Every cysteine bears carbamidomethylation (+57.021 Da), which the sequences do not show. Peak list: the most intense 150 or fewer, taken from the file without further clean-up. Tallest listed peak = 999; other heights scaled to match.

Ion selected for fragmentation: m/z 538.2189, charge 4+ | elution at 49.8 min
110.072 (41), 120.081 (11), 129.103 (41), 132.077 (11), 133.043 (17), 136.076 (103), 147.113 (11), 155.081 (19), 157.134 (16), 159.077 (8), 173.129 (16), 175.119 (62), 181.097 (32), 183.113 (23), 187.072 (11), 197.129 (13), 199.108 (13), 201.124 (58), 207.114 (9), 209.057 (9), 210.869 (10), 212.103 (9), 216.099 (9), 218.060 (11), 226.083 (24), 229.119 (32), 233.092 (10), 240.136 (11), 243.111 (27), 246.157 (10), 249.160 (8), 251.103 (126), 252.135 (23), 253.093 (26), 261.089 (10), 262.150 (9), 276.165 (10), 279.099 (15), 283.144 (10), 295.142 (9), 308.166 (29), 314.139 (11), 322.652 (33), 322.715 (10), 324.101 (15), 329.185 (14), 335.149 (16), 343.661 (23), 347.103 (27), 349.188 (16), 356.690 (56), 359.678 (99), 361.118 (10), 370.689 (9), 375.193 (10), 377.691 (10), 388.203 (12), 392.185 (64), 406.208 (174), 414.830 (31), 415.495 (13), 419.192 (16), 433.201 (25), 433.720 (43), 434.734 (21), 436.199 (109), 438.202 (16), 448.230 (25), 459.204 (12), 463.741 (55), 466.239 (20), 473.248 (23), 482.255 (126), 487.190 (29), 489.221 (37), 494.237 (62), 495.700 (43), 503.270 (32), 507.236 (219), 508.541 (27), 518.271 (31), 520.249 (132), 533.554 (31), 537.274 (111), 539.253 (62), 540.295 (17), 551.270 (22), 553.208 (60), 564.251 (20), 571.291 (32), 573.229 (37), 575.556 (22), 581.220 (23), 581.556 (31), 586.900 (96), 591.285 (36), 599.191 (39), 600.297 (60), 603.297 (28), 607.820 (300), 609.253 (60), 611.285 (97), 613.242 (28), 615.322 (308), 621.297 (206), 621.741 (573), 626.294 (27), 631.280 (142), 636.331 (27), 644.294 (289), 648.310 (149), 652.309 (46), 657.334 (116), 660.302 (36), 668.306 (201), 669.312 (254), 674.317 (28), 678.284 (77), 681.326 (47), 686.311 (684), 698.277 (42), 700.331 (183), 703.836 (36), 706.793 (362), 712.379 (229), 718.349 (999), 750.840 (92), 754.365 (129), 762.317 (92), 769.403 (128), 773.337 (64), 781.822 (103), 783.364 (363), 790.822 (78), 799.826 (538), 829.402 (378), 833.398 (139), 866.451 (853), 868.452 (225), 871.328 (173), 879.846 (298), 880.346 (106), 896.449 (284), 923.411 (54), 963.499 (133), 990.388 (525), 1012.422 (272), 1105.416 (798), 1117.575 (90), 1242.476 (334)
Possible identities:
* IDYCGEGLHDCGEHATCR (99%)
Precursor mass error: +2.5 ppm | Share of listed intensity explained: 36% | Bond coverage: 14 of 17 | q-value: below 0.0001 | From protein: Microneme protein MIC12 (BN1205_109190, B9QP44) | Residues whose order the peaks leave open: I1-D2, G5-E6, C11-G12
Peak assignments:
1105.416	y9
621.741	y10^2
799.826	y14^2
990.388	y8
706.793	y12^2
1242.476	y10
879.846	y15^2
644.294	y5
507.236	y4
871.328	y15-NH3^2
436.199	y3
880.346	y15^2 M+1
136.076	immonium Y
586.900	y15^3
762.317	y13-H2O^2
790.822	y14-H2O^2
678.284	y11^2
773.337	y6
392.185	b3
175.119	y1
553.208	y9^2
201.124	a2
495.700	y8^2
698.277	y12-NH3^2
110.072	immonium H
489.221	y4-H2O
322.652	y5^2
229.119	b2
414.830	y10^3
533.554	y14^3
487.190	y8-NH3^2
347.103	int CGE
133.043	immonium C(cam)
335.149	y2
314.139	y5-NH3^2

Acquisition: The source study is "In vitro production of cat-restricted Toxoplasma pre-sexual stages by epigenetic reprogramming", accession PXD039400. Species listed for the study: Homo sapiens and Toxoplasma gondii RH. Sample details: strain: RH AP2XII-1 mAID / AP2XI-2 mAID; material: infected human foreskin fibroblast cells; genotype: AP2XII-1 and AP2XI-2 conditional double knockdown (auxin-inducible degron); treatment: indole-3-acetic acid (AP2 depletion); time: 48 h; medium: DMEM with 10% fetal bovine serum. The peptides come from proteins digested with trypsin. Instrument for these spectra: Q Exactive HF.